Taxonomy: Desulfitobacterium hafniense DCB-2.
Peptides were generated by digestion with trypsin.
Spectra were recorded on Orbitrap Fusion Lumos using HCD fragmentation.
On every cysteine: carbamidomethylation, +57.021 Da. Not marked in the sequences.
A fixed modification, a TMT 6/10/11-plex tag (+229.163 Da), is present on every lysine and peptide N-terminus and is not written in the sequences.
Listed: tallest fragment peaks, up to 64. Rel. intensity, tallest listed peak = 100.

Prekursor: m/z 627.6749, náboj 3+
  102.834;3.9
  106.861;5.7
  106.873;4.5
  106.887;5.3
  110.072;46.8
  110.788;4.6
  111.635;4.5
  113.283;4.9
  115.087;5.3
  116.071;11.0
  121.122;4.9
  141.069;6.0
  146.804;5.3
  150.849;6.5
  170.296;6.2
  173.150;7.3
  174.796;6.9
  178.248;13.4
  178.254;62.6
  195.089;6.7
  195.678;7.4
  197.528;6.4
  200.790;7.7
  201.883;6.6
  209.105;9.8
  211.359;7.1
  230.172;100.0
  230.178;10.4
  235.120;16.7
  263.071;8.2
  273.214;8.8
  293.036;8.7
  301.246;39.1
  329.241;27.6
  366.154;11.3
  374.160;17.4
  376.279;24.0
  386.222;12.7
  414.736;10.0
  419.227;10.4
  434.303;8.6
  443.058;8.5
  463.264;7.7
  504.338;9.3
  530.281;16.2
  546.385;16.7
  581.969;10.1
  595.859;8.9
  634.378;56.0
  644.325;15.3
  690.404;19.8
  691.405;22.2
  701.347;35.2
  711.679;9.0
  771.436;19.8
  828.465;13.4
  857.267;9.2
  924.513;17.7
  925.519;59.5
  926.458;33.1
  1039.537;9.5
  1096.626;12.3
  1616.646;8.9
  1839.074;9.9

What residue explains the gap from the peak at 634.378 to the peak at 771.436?
The distance between the peaks is 137.058, which fits the residue mass of histidine (H), 137.059.

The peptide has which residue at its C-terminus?
Lysine, symbol K.

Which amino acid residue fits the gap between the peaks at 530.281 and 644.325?
Gap 114.044: asparagine (N), residue mass 114.043.

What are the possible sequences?
NGENGPQLAHGSNK
ID confidence: 99%

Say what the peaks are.
  110.072 immonium H
  230.172 intact tag
  376.279 y1+
  386.222 y5++
  530.281 b3+
  634.378 y4+
  644.325 b4+
  701.347 b5+
  771.436 y5+
  926.458 b7+
  1039.537 b8+

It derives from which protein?
Nitrate reductase gamma subunit (Dhaf_0256, B8G0Q5), residues 113 to 126.